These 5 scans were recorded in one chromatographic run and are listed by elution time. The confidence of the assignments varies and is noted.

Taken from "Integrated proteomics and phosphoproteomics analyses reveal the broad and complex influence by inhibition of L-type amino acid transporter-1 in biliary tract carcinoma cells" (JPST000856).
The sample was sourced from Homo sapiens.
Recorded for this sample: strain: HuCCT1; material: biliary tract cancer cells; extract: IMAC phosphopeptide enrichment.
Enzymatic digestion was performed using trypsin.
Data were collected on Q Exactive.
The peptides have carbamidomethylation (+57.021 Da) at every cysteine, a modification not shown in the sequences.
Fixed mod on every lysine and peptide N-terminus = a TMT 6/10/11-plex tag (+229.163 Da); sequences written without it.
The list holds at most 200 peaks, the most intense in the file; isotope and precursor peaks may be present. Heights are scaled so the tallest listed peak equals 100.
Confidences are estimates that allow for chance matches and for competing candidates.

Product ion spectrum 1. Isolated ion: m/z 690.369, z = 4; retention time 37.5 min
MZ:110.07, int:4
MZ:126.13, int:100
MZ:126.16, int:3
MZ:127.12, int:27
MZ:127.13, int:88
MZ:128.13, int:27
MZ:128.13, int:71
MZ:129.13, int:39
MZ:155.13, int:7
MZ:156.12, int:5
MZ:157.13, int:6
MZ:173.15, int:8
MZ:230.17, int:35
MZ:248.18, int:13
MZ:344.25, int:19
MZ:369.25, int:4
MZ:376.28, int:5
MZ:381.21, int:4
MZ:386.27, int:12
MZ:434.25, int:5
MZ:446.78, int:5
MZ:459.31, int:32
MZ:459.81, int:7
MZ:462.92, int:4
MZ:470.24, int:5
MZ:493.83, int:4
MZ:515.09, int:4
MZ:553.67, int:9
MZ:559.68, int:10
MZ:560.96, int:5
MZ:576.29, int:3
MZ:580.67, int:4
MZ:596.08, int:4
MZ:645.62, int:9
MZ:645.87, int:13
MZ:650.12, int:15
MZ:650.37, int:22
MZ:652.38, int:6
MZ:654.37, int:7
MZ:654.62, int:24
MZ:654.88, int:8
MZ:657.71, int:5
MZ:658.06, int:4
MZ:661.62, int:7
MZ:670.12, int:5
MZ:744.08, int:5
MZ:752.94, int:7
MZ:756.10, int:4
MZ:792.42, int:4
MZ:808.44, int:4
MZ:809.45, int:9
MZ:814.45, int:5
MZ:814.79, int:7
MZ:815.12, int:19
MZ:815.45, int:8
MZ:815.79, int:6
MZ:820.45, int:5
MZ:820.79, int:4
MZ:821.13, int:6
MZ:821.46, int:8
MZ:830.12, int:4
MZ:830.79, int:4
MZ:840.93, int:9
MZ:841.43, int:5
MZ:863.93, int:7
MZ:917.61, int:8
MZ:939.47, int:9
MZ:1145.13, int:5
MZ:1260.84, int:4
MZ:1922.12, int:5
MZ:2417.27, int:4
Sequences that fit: unassigned

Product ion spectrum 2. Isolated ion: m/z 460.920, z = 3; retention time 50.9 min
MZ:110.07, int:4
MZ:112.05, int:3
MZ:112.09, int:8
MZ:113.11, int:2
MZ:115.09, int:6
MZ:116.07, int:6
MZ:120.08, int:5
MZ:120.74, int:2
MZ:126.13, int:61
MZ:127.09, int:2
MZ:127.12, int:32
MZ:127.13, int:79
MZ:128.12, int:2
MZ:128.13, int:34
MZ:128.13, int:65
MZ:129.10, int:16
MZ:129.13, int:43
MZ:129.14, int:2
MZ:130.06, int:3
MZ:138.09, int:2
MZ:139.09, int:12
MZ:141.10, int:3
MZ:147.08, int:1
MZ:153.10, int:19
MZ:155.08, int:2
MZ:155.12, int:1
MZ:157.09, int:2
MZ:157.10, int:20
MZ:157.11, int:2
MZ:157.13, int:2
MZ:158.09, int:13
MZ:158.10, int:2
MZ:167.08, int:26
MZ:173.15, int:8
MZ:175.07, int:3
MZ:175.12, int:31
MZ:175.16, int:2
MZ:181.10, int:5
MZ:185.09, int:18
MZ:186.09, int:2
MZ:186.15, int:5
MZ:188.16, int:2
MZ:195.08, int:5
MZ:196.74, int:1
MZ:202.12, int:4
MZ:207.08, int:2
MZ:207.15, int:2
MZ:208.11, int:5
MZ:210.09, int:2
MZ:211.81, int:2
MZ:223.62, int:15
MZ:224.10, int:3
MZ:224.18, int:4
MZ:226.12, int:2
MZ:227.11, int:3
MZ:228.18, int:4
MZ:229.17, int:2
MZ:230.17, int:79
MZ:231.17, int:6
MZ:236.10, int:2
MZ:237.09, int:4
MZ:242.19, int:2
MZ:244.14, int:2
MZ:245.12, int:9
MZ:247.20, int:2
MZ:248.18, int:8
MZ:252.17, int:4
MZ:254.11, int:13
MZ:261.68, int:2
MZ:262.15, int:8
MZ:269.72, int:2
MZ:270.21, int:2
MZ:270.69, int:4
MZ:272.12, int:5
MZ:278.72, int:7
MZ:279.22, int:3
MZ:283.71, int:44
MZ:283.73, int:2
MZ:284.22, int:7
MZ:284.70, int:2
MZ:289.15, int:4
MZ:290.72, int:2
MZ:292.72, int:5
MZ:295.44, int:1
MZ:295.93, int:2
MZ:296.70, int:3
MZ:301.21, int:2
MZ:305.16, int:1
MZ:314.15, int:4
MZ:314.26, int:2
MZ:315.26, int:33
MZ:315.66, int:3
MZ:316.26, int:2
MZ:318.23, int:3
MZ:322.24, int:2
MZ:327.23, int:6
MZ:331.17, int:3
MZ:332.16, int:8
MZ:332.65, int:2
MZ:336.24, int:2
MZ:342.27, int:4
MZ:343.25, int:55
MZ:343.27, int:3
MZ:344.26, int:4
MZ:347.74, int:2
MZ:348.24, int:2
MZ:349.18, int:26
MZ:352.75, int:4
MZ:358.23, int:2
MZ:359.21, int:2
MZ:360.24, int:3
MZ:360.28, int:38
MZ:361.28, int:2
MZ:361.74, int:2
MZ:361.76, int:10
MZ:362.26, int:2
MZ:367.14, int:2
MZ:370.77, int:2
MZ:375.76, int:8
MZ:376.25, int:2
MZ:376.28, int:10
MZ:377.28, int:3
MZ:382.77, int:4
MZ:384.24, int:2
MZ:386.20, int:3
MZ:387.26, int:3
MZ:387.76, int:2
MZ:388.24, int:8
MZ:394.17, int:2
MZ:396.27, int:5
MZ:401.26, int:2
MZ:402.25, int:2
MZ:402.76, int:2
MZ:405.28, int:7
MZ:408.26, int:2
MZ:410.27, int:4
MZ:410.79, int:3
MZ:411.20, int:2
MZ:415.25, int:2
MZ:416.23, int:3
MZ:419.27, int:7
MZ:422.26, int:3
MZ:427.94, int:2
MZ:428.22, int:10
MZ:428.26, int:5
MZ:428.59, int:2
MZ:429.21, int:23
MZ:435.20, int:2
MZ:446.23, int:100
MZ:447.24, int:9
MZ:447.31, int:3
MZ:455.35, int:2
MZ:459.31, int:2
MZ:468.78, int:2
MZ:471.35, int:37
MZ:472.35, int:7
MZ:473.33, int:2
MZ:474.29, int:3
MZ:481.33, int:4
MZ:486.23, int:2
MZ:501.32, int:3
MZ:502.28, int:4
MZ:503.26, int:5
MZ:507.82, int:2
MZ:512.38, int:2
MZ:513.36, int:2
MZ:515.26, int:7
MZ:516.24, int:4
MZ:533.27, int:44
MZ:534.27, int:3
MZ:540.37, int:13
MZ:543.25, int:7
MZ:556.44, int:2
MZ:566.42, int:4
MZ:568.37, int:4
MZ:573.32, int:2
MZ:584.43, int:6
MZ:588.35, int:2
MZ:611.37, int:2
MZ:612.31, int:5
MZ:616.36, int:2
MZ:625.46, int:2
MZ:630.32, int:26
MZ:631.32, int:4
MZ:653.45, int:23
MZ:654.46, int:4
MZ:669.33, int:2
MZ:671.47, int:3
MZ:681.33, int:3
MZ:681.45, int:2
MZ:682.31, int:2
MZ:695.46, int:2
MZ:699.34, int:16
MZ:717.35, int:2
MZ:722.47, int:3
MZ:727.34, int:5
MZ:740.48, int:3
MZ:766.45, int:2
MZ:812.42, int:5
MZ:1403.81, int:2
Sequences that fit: no peptide assigned

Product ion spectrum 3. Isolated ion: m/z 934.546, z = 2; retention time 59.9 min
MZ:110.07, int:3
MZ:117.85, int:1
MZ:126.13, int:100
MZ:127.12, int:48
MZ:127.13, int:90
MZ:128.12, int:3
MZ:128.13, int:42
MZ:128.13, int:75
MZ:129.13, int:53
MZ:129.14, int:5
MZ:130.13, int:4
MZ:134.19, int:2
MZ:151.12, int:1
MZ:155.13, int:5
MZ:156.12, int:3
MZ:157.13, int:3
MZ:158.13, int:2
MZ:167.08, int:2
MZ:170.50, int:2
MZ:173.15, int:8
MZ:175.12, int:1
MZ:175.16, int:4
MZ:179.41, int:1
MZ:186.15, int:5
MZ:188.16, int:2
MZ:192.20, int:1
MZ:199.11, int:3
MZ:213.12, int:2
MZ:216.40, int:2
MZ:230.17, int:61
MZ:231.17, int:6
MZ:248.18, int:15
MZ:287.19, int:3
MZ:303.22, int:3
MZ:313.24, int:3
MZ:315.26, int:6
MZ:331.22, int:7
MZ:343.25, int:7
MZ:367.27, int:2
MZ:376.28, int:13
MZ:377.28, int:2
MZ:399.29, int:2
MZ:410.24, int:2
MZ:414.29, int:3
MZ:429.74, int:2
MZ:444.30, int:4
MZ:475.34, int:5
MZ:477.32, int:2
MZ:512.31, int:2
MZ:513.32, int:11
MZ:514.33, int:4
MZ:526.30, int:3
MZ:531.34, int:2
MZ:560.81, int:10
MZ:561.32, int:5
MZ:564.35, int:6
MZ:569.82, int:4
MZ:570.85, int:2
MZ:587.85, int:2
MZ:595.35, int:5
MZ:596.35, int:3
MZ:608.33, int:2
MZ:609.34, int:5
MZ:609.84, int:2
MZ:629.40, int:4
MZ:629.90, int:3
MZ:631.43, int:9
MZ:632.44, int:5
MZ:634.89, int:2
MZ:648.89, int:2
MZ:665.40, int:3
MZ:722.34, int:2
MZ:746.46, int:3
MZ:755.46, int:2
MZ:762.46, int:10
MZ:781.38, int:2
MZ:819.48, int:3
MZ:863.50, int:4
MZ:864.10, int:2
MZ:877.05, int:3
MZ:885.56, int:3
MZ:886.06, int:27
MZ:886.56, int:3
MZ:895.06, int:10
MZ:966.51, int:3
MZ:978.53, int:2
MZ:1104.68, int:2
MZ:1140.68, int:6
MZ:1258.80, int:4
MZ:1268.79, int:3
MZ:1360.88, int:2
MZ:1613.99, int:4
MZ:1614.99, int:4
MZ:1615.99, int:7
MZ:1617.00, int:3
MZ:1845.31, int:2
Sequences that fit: no reliable match

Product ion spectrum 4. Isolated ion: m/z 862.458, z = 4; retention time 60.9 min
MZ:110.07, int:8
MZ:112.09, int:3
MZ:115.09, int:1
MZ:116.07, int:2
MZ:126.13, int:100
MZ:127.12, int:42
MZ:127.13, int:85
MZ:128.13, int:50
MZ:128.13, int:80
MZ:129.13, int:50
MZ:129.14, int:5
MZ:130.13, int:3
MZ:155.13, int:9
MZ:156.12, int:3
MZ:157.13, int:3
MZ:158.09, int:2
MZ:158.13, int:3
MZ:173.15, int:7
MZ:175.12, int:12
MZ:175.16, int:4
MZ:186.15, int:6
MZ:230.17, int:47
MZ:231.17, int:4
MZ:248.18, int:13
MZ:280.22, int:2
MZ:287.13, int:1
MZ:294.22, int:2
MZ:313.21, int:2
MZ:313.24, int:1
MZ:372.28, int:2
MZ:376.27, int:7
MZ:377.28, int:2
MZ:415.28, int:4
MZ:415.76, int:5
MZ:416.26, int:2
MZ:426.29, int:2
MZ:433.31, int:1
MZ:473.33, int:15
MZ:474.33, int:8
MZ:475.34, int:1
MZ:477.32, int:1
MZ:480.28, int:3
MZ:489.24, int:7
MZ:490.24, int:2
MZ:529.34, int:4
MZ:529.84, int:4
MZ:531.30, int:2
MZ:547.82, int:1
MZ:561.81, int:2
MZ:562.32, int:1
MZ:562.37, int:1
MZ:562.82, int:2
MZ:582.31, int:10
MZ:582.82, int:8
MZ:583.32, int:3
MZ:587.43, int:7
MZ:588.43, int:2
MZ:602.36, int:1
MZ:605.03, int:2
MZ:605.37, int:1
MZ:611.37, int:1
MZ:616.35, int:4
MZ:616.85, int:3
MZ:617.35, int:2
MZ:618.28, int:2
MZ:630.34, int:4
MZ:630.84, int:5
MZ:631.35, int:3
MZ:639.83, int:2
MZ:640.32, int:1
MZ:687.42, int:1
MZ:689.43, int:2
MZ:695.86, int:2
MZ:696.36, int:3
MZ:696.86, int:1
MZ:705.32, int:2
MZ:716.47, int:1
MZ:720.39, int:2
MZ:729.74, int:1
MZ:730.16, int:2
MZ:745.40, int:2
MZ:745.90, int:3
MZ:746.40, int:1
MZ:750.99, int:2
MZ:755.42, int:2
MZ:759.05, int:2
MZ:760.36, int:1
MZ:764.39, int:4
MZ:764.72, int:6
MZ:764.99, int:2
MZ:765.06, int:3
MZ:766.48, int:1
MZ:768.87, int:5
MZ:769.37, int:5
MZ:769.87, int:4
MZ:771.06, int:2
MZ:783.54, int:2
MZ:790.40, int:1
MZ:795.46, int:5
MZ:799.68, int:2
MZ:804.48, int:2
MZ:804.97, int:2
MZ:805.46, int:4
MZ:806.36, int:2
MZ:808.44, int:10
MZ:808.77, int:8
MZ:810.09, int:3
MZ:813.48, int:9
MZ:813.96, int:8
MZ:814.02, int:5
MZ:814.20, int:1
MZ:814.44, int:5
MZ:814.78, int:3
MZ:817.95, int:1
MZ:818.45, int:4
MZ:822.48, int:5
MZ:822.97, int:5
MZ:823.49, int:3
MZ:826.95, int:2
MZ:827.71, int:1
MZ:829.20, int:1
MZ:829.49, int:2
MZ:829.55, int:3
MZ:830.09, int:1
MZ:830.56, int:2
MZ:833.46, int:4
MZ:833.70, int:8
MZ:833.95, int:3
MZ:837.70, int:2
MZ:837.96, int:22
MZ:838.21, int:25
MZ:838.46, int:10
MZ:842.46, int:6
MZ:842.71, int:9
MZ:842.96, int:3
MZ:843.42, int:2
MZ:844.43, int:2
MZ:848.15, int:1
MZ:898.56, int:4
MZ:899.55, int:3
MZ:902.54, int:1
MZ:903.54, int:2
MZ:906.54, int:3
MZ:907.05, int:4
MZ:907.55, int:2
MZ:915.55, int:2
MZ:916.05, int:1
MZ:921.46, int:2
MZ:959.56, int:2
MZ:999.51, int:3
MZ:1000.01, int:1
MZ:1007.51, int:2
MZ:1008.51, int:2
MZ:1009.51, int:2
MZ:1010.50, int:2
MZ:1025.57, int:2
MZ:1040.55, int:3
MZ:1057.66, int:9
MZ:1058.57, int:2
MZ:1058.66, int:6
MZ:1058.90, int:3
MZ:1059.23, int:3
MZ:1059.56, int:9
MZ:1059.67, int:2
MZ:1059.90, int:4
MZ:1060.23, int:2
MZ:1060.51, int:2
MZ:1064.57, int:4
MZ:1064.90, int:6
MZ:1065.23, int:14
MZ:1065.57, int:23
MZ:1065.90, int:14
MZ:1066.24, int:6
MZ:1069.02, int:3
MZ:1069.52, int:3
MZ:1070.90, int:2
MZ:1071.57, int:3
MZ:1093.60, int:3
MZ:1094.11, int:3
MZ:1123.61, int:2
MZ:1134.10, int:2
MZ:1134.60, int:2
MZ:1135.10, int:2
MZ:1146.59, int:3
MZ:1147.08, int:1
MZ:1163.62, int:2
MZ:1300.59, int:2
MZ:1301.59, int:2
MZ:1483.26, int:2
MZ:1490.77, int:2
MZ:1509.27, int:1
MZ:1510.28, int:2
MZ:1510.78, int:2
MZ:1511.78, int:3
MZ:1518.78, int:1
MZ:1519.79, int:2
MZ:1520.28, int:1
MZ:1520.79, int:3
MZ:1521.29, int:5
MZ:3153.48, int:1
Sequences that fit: no confident match

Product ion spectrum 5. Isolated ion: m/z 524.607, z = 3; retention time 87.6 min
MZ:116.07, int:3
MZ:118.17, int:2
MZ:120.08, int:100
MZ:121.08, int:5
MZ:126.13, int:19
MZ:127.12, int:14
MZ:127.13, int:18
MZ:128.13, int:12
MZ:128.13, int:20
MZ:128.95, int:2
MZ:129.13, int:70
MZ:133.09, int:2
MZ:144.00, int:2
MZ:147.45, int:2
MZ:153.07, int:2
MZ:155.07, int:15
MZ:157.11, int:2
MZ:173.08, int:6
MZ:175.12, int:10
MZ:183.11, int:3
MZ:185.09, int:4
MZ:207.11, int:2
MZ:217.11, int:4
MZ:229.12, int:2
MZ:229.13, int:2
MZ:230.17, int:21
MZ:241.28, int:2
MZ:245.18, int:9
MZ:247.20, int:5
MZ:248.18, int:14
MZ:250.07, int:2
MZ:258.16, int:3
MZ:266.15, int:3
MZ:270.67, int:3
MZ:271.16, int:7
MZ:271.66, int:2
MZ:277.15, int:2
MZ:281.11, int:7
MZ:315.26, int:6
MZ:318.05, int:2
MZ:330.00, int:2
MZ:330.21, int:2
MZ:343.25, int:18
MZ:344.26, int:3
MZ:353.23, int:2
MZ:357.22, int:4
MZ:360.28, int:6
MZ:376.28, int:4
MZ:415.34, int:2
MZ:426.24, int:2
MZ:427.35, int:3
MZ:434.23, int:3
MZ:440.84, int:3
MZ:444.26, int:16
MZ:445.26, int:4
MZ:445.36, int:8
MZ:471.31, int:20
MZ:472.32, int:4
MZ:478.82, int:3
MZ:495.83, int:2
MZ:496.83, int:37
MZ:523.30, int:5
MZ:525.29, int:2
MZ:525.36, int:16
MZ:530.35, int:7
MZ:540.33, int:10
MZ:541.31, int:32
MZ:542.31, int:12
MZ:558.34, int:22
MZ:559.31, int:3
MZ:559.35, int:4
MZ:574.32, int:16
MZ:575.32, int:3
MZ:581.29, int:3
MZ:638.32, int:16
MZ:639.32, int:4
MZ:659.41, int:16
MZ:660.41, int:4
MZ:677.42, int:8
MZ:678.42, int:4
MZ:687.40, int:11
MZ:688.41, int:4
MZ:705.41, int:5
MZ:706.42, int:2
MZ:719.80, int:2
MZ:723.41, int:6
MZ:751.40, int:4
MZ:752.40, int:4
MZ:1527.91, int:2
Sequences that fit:
  LQSFLDPSVT[Phospho]R (95%)
Matched intensity: 59%
Ion assignments: 120.08: imm(F), 121.08: imm(F) isotope, 126.13: tag reporter, 127.12: tag reporter, 127.13: tag reporter, 128.13: tag reporter, 128.13: tag reporter, 129.13: tag reporter, 157.11: y1-H2O, 175.12: y1, 185.09: int PS, 229.12: int LD, 230.17: whole tag, 258.16: y2-H3PO4, 271.16: y5-H3PO4++, 271.66: y5-H3PO4++ isotope, 315.26: a1, 343.25: b1, 344.26: b1 isotope, 357.22: y3-H3PO4, 444.26: y4-H3PO4, 445.26: y4-H3PO4 isotope, 471.31: b2, 472.32: b2 isotope, 530.35: a3, 540.33: b3-H2O, 558.34: b3, 559.35: b3 isotope, 677.42: a4, 678.42: a4 isotope, 687.40: b4-H2O, 688.41: b4-H2O isotope, 705.41: b4, 706.42: b4 isotope